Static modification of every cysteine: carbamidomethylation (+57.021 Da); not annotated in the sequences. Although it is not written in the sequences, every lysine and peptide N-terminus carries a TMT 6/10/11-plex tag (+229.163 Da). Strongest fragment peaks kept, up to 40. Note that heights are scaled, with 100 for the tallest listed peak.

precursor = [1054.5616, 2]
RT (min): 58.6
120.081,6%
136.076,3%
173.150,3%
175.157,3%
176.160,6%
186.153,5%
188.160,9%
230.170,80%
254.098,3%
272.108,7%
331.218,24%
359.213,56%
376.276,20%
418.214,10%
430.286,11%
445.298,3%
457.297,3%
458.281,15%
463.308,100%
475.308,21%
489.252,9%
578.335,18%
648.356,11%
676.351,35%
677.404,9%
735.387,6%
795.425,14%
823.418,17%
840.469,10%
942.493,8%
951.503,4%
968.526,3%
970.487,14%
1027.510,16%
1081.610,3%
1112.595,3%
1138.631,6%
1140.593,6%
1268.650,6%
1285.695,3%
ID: EVW(+31.99)FFGLQYVDSK
Confidence: good
Not ruled out: n/a
Mods: dioxidation on W3 | Monoisotopic mass: 2107.1032 Da | Precursor mass error: +2.6 ppm | Matched intensity: 86% | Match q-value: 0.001 | Protein: Radixin (Rdx, P26043) | Residues: 41-53 | Species: Mus musculus | Neutral mass: 2107.109 Da
Peak labels:
  376.276 y1
  463.308 y2
  578.335 y3
  677.404 y4
  840.469 y5
  968.526 y6
  1081.610 y7
  1138.631 y8
  1285.695 y9
  359.213 b1
  458.281 b2
  676.351 b3
  823.418 b4
  970.487 b5
  1027.510 b6
  1140.593 b7
  1268.650 b8
  445.298 y2-H2O
  951.503 y6-NH3
  331.218 a1
  430.286 a2
  648.356 a3
  795.425 a4
  942.493 a5
  1112.595 a7
  120.081 immonium F
  136.076 immonium Y
  230.170 tag ion

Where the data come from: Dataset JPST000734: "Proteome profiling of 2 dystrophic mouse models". The sample comes from Mus musculus. The sample: strain: C57BL/6 background; material: tibialis anterior muscle; health: mixed: healthy and Duchenne muscular dystrophy models; time: 80 weeks of age; multiplexed genotypes: wild type, mdx, mdx52 (3 mice each); fraction: IEF fraction 36. Digest: trypsin. Run on Q Exactive, fragmented with HCD.